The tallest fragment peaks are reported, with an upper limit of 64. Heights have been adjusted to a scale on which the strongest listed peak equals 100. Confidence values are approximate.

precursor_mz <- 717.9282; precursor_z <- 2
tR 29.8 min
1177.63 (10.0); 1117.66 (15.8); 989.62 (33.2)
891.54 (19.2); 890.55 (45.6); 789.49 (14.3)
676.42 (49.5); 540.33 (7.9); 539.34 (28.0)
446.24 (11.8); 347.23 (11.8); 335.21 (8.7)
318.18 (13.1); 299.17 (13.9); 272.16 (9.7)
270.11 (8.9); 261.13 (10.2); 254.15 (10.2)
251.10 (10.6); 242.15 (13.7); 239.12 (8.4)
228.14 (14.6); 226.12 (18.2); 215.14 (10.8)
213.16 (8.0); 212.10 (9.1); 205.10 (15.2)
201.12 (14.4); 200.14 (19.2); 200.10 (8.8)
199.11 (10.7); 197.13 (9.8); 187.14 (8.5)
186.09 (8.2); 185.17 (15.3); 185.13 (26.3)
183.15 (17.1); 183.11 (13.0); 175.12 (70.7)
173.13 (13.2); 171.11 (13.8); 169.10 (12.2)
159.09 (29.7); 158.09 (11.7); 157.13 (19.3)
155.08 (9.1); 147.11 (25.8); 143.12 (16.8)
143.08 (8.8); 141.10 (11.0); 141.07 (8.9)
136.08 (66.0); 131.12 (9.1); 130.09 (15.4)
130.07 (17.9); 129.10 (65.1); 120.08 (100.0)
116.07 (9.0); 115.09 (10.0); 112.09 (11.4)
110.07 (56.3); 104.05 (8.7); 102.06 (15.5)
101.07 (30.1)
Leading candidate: FGIQVTLPYLKR (99%)
Precursor mass error: +1.7 ppm
Share of listed intensity explained: 38%
Bonds covered: 6 of 11
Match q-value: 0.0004
From protein: Transporter (NITMOv2_1616, A0A0K2GAS0)
Residues: 108-119
Order taken from the database: F1-G2, T6-L7, P8-K11
Fragment matches:
ion	m/z
immonium F	120.08
y1	175.12
immonium Y	136.08
y5	676.42
y7	890.55
y8	989.62
immonium Q	101.07
b2	205.10
int GIQ	299.17
b3	318.18
b4	446.24
y1-NH3	158.09
immonium R-NH3	112.09

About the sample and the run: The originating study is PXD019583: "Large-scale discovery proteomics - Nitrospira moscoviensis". Sample origin: Nitrospira moscoviensis. Recorded for this sample: strain: M-1; genome: NZ_CP011801.1; material: cells; medium: NOB mineral salts medium with nitrite; setting: membrane bioreactor, steady state; extract: membrane protein fraction (DDM solubilised). Digestion protease: trypsin. What were the spectra measured on? Q Exactive.